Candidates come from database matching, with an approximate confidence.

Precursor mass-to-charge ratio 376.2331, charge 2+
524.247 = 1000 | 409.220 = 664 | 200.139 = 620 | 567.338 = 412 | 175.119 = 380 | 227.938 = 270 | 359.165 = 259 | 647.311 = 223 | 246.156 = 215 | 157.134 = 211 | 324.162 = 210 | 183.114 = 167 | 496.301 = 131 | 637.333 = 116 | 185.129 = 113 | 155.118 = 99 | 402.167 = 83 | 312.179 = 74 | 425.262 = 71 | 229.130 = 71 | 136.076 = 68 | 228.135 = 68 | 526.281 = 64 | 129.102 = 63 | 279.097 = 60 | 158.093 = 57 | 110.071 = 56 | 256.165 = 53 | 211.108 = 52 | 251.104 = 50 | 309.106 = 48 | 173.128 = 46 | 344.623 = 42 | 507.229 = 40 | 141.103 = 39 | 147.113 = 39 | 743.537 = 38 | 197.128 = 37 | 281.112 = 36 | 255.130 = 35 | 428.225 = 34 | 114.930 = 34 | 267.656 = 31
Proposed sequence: ALAAIHR
Confidence in the match: highly likely
Alternatives: none
Monoisotopic mass: 750.4501 Da
Mass error: +2.1 ppm
Explained intensity: 24%
Backbone bonds with an ion: 5 of 6
Measured neutral mass: 750.452 Da
Residues the ladder does not order: A1-L2
Marked peaks:
m/z 110.071: imm. H
m/z 157.134: a2
m/z 158.093: y1-NH3
m/z 175.119: y1
m/z 185.129: b2
m/z 256.165: b3
m/z 312.179: y2
m/z 425.262: y3
m/z 496.301: y4
m/z 567.338: y5

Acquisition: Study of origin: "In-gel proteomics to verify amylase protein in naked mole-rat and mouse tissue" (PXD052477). Species in the dataset: Mus musculus and Heterocephalus glaber. The study asks how naked mole-rat hearts handle glycogen under anoxia and whether amylase protein is present in naked mole-rat and mouse organs. Heart, liver and brain homogenates from both species were separated by SDS-PAGE, and bands in the expected amylase size ranges were excised and analysed by proteomics to verify amylase. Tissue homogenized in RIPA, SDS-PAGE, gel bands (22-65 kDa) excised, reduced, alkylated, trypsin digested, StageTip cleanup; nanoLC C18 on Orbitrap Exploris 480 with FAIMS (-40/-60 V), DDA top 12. The sample: extract: in-gel tryptic digest. Digestion: trypsin. Tandem mass spectra were obtained on Orbitrap Exploris 480 by means of HCD fragmentation.